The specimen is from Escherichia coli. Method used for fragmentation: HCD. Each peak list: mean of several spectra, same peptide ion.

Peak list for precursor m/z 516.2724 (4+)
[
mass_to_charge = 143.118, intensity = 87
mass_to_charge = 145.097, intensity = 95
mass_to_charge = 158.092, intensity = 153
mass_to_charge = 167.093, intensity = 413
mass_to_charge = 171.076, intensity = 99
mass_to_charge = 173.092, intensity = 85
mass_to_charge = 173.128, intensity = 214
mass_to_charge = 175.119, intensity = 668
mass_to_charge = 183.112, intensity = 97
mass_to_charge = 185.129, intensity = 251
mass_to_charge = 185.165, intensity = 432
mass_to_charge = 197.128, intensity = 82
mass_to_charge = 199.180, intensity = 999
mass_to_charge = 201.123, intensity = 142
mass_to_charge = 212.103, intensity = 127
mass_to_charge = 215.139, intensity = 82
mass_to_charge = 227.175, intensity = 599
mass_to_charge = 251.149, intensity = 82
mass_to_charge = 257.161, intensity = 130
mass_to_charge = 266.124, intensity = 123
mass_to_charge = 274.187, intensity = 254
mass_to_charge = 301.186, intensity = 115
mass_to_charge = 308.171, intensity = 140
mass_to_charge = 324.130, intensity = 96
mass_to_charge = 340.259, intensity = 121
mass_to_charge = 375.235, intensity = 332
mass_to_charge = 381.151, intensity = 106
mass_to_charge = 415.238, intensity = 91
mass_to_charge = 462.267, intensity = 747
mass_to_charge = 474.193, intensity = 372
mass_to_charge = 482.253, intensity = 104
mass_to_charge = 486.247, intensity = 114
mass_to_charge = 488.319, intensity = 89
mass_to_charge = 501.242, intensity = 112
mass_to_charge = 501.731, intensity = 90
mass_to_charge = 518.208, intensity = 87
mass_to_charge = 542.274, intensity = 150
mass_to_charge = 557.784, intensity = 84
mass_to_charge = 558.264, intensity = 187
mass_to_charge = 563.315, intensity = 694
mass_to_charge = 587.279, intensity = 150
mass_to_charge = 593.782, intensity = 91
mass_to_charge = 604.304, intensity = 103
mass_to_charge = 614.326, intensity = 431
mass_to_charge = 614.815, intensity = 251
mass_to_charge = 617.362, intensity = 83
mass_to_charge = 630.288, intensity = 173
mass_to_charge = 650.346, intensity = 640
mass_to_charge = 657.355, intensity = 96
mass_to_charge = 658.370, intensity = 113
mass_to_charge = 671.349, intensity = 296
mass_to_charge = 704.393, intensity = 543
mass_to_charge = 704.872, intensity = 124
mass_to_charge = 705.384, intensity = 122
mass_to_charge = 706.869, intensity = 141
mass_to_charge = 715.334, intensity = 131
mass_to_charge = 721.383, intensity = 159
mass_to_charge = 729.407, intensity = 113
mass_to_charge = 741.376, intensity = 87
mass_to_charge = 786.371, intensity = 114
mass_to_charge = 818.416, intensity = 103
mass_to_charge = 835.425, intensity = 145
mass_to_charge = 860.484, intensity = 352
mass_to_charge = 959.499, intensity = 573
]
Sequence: ILILHADH(cam)EQNASTSTVR
Match probability: 0.45
Other possibilities: ILILH(cam)ADHEQNASTSTVR [0.40]; ILILHADHE(cam)QNASTSTVR [0.10]; ILILHAD(cam)HEQNASTSTVR [0.05]
Too few site-determining ions to place the modification firmly.
Protein: Citrate synthase (gltA, P0ABH7) | Taxon: Escherichia coli
What each peak is (top candidate): 158.092 is y1-NH3; 173.128 is int TV-CO; 175.119 is y1; 183.112 is int TV-H2O; 199.180 is a2; 201.123 is int TV; 227.175 is b2; 251.149 is int LH; 257.161 is y2-NH3; 274.187 is y2; 324.130 is int H(cam)E; 340.259 is b3; 375.235 is y3; 381.151 is int ADH(cam); 462.267 is y4; 518.208 is int HADH(cam); 563.315 is y5; 614.326 is b10(2+); 650.346 is y6; 671.349 is b11(2+); 706.869 is b12(2+); 721.383 is y7; 741.376 is b13-H2O(2+); 835.425 is y8